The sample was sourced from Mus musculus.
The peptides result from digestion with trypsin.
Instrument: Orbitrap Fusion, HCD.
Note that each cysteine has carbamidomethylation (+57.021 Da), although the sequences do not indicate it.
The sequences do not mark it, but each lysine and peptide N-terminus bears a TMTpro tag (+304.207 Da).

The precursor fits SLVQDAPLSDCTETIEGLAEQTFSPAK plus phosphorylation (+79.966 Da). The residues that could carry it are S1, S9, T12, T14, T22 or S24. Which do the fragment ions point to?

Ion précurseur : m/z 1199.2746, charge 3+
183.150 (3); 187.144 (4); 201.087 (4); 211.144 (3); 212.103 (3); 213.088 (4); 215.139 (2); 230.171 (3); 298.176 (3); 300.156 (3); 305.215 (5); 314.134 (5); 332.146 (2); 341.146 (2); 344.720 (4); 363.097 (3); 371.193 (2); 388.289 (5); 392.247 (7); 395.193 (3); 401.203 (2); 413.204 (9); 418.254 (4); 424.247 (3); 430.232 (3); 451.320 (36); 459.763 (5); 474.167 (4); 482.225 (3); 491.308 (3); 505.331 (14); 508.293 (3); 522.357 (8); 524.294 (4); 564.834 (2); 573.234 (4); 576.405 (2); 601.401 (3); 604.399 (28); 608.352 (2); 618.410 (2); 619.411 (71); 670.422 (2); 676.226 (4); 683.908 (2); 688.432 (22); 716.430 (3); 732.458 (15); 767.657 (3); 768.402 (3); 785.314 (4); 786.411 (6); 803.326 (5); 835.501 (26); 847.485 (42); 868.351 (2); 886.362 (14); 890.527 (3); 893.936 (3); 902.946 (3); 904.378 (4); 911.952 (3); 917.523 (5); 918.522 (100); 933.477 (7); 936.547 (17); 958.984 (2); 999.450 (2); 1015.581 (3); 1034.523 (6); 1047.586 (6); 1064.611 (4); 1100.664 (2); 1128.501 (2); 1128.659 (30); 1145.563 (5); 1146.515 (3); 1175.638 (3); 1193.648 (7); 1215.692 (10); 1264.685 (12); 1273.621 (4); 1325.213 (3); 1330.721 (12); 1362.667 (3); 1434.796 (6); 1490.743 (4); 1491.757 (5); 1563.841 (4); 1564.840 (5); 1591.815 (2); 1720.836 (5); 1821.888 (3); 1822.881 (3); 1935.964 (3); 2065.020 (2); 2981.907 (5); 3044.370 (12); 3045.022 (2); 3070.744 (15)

Take y4 at 786.411 and y5 at 933.477: this evidence fits S24 and not T22. y4 at 786.411, y5 at 933.477 and y6 at 1034.523 can be explained by S24 but not by T14. When tested against y4 at 786.411, y5 at 933.477 and y6 at 1034.523, the placement at S24 holds and the placement at T12 does not. The peptide is SLVQDAPLSDCTETIEGLAEQTFS(+79.97)PAK; the site is S24.

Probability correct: 0.90
Assigned peaks: {"internal PL-28": 183.15, "internal TI-28": 187.14, "internal AE": 201.09, "internal PL": 211.14, "internal TI": 215.14, "internal PLS": 298.18, "internal IEG": 300.16, "tag ion": 305.22, "internal TET-18": 314.13, "internal TET": 332.15, "y4-98^2+": 344.72, "internal SDC": 363.10, "internal EGLA": 371.19, "b1": 392.25, "internal TIEG": 401.20, "internal PLSD": 413.20, "y5-98^2+": 418.25, "y1": 451.32, "b2": 505.33, "y2": 522.36, "internal PLSDC": 573.23, "a3": 576.41, "y3-18": 601.40, "b3": 604.40, "y3": 619.41, "y4-98": 688.43, "b4": 732.46, "y4-18": 768.40, "y4": 786.41, "y5-98": 835.50, "b5": 847.49, "a6": 890.53, "b6": 918.52, "y5": 933.48, "y6-98": 936.55, "b7": 1015.58, "y6": 1034.52, "y7-98": 1064.61, "a8": 1100.66, "b8": 1128.66, "y7-17": 1145.56, "y8-98": 1193.65, "b9": 1215.69, "y9-98": 1264.69, "y8-18": 1273.62, "b10": 1330.72, "y9": 1362.67, "y11-98": 1434.80, "b11": 1490.74, "b11 isotope": 1491.76, "y12-98": 1563.84, "y12-98 isotope": 1564.84, "b13": 1720.84, "b14": 1821.89, "b14 isotope": 1822.88}